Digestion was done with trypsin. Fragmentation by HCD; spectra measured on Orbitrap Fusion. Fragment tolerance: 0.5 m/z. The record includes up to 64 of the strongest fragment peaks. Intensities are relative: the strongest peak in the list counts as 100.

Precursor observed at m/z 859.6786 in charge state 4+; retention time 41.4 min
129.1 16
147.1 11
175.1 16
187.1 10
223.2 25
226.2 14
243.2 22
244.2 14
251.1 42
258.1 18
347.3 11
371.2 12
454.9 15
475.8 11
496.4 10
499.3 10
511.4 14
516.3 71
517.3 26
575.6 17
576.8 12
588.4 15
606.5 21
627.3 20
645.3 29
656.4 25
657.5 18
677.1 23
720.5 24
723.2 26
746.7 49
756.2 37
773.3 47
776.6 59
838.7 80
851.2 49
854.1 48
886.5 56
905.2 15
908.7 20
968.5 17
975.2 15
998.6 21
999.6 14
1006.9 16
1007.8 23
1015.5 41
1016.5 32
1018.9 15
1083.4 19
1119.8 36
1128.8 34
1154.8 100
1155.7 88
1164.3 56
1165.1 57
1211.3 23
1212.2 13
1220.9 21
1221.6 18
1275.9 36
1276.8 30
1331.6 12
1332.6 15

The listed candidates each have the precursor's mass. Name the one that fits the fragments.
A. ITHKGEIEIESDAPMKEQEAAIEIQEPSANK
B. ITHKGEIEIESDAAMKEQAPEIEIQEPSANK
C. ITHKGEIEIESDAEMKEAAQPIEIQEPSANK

Result: A, ITHKGEIEIESDAPMKEQEAAIEIQEPSANK. Matched b and y fragment ions: 23 for A, 20 for B and 20 for C.

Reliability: 0.99
Fragment matches:
  147.1 y1 +K
  516.3 y5
  645.3 y6 +E
  773.3 y7 +Q
  886.5 y8 +I
  1015.5 y9 +E
  1128.8 y10 +I
  454.9 b8^2
  511.4 b9^2 +I
  677.1 b12^2 +ESD
  1018.9 b18^2
  1083.4 b19^2 +E
  746.7 b20^3 +A
  1154.8 b21^2 +A
  1211.3 b22^2 +I
  1275.9 b23^2 +E
  851.2 b23^3
  1332.6 b24^2 +I
  129.1 y1-H2O
  243.2 y2-H2O
  627.3 y6-H2O
  187.1 a2
  1006.9 y18^2 or b27^3
  517.3 y5+i
  1016.5 y9+i